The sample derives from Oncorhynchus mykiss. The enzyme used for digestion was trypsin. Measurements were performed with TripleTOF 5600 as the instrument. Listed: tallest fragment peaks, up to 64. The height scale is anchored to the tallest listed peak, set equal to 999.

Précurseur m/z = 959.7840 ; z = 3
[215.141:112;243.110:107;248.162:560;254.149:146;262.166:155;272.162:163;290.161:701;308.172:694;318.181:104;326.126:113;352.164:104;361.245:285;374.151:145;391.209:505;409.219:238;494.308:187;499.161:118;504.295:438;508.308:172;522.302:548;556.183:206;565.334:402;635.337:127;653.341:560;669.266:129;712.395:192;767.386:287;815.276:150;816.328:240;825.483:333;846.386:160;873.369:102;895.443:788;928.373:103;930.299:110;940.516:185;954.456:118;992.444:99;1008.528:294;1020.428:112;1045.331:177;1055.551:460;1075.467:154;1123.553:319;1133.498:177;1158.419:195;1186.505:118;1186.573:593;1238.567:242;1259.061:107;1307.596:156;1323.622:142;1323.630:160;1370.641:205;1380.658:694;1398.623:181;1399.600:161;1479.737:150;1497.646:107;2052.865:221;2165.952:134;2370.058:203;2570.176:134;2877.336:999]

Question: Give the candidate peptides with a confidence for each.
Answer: HGITIMNQIDDC[Carbamidomethyl]VGHMDDLFGFLTK [99%]

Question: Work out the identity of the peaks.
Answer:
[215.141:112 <int. IT>;243.110:107 <int. NQ>;248.162:560 <y2+>;254.149:146 <int. GIT-H2O>;262.166:155 <?>;272.162:163 <int. GIT>;290.161:701 <b3-H2O+>;308.172:694 <b3+>;318.181:104 <int. LFG>;326.126:113 <int. GHM>;352.164:104 <int. FGF>;361.245:285 <y3+>;374.151:145 <int. MNQ>;391.209:505 <b4-H2O+>;409.219:238 <b4+>;494.308:187 <a5+>;499.161:118 <int. HMDD>;504.295:438 <b5-H2O+>;508.308:172 <y4+>;522.302:548 <b5+>;556.183:206 <?>;565.334:402 <y5+>;635.337:127 <b6-H2O+>;653.341:560 <b6+>;669.266:129 <?>;712.395:192 <y6+>;767.386:287 <b7+>;815.276:150 <?>;816.328:240 <?>;825.483:333 <y7+>;846.386:160 <b15++>;873.369:102 <?>;895.443:788 <b8+>;928.373:103 <?>;930.299:110 <?>;940.516:185 <y8+>;954.456:118 <?>;992.444:99 <?>;1008.528:294 <b9+>;1020.428:112 <?>;1045.331:177 <?>;1055.551:460 <y9+>;1075.467:154 <?>;1123.553:319 <b10+>;1133.498:177 <?>;1158.419:195 <?>;1186.505:118 <?>;1186.573:593 <y10+>;1238.567:242 <b11+>;1259.061:107 <b22++>;1307.596:156 <?>;1323.622:142 <?>;1323.630:160 <y11+>;1370.641:205 <y24++>;1380.658:694 <y12+>;1398.623:181 <b12+>;1399.600:161 <?>;1479.737:150 <y13+>;1497.646:107 <?>;2052.865:221 <b18+>;2165.952:134 <b19+>;2370.058:203 <b21+>;2570.176:134 <y22+>;2877.336:999 <precursor+>]

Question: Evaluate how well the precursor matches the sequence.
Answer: With a calculated m/z of 959.7838, the error comes to +0.2 ppm.

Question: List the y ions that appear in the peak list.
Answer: y2, y3, y4, y5, y6, y7, y8, y9, y10, y11, y12, y13, y22 and y24.